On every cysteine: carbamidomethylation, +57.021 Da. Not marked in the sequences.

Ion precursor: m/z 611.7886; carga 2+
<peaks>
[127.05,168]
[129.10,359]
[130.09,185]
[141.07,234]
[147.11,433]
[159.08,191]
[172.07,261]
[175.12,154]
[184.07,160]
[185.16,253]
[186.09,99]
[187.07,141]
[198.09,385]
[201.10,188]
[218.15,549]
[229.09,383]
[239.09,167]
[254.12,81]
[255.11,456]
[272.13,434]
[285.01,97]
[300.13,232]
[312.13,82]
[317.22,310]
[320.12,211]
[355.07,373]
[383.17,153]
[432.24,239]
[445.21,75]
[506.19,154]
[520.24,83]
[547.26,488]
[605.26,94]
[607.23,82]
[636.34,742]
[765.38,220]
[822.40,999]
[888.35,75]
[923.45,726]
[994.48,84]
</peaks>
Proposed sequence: GGGGATGEGFDVAK (secure, 99%)
Mods: none
Theoretical neutral mass: 1221.5626 Da
Precursor mass error: +0.1 ppm
Matched intensity: 69%
Precursor neutral mass: 1221.563 Da
Assigned peaks: 822.40 y8, 636.34 y6, 923.45 y9, 218.15 y2, 272.13 a5, 147.11 y1, 229.09 b4, 129.10 y1-H2O, 317.22 y3, 172.07 b3, 432.24 y4, 141.07 int TG-H2O, 300.13 b5, 765.38 y7, 320.12 int GFD, 159.08 int TG, 201.10 a4, 130.09 y1-NH3, 383.17 b6-H2O, 187.07 int GE, 186.09 int GGA, 994.48 y10, 888.35 b11-H2O

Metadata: Proteolytic enzyme: trypsin. Run on Orbitrap Fusion.